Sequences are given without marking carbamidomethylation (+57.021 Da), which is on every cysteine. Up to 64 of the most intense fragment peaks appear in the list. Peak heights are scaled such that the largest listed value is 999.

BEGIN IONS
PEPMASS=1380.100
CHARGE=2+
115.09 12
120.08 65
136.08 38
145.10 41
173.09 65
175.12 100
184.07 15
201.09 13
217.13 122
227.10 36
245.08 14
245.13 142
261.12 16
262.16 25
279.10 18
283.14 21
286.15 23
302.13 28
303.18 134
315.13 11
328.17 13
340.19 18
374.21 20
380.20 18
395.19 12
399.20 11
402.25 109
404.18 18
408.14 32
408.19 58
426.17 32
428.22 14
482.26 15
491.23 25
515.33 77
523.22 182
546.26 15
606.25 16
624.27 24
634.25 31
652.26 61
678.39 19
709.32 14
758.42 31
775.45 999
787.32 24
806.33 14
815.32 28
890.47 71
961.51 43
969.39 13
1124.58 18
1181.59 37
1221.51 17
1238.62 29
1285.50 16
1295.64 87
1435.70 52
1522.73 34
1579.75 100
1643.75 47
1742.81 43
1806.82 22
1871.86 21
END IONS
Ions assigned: y1 (175.12) | y2 (303.18) | y3 (402.25) | y4 (515.33) | y5 (678.39) | y6 (775.45) | y7 (890.47) | y8 (961.51) | y9 (1124.58) | y10 (1181.59) | y11 (1238.62) | y12 (1295.64) | y16 (1643.75) | y17 (1806.82) | b2 (173.09) | b3 (302.13) | b5 (546.26) | b6 (709.32) | y2-NH3 (286.15) | y6-NH3 (758.42) | y14-CH4SO (1435.70) | y15-CH4SO (1522.73) | y16-CH4SO (1579.75) | y17-CH4SO (1742.81) | y18-CH4SO (1871.86) | b7-H2O (806.33) | a2 (145.10) | internal AE (201.09) | internal PF-CO (217.13) | internal EP (227.10) | internal DE (245.08) | internal PF (245.13) | internal PY (261.12) | internal YD (279.10) | internal PYL (374.21) | internal YDE (408.14) | internal PFY (408.19) | internal FYD (426.17) | internal PFYD (523.22) | internal PFYDE (652.26) | internal PFYDEY (815.32) | F immonium (120.08) | Y immonium (136.08)
Top candidate: TAEPFYDEYGSGM[+15.9949]GGGYADPYLVQR
Reliability: 0.99
PTMs: oxidation on M13
Explained intensity: 90%
Backbone bonds with an ion: 18 of 24
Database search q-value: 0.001
Order not shown by the fragments: T1-A2, P4-F5, D7-E8, G10-M13

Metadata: The study's record names Spodoptera frugiperda and Trichoplusia ni. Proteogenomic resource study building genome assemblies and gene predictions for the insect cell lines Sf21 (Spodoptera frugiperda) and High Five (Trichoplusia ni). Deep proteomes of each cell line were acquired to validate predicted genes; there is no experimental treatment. Conditions of this sample: strain: Sf21; material: cells; extract: tryptic peptides, high pH reversed-phase prefractionated; method: MaxQuant Andromeda peak list, HCD FTMS. Protein digestion was performed with trypsin. Peaks come from MaxQuant's processed lists, in which most multiply charged fragments are given as 1+.